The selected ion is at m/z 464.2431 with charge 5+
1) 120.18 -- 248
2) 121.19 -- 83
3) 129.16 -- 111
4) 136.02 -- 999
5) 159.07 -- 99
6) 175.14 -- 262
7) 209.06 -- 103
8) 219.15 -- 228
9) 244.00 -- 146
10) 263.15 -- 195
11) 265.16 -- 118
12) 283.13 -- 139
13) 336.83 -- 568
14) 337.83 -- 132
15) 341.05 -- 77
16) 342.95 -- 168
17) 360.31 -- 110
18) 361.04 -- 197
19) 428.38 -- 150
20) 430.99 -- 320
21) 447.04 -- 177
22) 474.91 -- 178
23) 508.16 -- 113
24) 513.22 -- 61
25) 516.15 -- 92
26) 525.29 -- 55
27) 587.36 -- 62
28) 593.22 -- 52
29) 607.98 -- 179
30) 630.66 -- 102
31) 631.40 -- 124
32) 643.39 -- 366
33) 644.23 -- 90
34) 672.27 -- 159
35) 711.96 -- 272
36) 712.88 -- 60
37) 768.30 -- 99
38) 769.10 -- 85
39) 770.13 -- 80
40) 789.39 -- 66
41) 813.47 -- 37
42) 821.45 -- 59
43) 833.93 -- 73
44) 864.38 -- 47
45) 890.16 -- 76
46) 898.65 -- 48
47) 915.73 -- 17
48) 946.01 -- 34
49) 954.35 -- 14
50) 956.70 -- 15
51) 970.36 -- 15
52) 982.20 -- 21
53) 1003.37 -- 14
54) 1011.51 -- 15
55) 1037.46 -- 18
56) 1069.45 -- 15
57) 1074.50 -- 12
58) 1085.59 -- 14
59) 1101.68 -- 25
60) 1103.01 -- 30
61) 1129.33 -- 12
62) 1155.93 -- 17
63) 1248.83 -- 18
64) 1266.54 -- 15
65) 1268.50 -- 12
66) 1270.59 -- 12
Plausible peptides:
#1 VFYENEIHALWKDFPPRR (very strong, 99%)
Elemental formula: C110H157N29O27
Mass error: -0.5 ppm
Share of listed intensity explained: 53%
Backbone bonds with an ion: 10 of 17
Fragment assignments: 136.02 (imm. Y) | 336.83 (y5++) | 643.39 (y10++) | 711.96 (y11++) | 175.14 (y1) | 120.18 (imm. F) | 219.15 (a2) | 263.15 (y4++) | 607.98 (y9++) | 672.27 (y5) | 428.38 (y3) | 768.30 (y12++) | 159.07 (imm. W) | 890.16 (y14++) | 525.29 (y4) | 898.65 (y7-NH3) | 1101.68 (y8)

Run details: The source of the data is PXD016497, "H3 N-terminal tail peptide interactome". Sample species: Xenopus laevis. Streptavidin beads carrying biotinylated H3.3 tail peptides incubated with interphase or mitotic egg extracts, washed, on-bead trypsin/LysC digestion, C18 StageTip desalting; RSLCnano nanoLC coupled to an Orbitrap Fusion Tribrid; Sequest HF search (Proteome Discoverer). Experimental condition: material: egg extract; extract: biotinylated H3.3 N-terminal tail peptide pull-down, streptavidin beads. Digested with trypsin. Fragmentation mode: HCD. MS2 resolution: low (0.5 m/z tolerance).